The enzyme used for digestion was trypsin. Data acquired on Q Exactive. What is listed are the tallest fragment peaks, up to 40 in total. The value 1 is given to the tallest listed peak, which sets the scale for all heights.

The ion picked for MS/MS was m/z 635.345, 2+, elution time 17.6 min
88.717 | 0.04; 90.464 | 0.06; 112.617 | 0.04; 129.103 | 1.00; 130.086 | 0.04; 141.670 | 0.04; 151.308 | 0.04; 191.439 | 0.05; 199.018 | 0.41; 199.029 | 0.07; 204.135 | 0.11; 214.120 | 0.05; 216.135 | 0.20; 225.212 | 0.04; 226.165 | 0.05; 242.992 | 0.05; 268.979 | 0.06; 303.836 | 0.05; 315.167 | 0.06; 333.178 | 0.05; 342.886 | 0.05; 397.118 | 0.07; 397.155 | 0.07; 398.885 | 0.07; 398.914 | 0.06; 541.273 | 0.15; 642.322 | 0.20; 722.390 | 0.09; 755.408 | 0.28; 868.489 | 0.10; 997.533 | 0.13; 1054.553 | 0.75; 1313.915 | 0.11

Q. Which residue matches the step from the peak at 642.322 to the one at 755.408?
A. Between the peaks lies a gap of 113.086, matching leucine or isoleucine (L/I), for which the residue mass is 113.084.

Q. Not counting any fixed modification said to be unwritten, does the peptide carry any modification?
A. None to report.

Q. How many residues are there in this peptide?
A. It contains 12 residues.

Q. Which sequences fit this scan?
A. SKGEIITHAEGK [secure, 99%]

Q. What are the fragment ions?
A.
- y2, 204.14
- y3, 333.18
- y5, 541.27
- y6, 642.32
- y7, 755.41
- y8, 868.49
- y9, 997.53
- y10, 1054.55
- b2, 216.14
- y1-H2O, 129.10
- y1-NH3, 130.09
- y3-H2O, 315.17

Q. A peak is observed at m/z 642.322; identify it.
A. The ion y6 accounts for m/z 642.322: the last 6 residues (THAEGK), charge 1+.

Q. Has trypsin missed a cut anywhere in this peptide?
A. Missed sites: 1, after K2.

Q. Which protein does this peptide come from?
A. 5'-nucleotidase SurE (surE, A0A0B7GWE1, Treponema phagedenis), residues 184 to 195.

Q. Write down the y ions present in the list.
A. y2, y3, y5, y6, y7, y8, y9 and y10.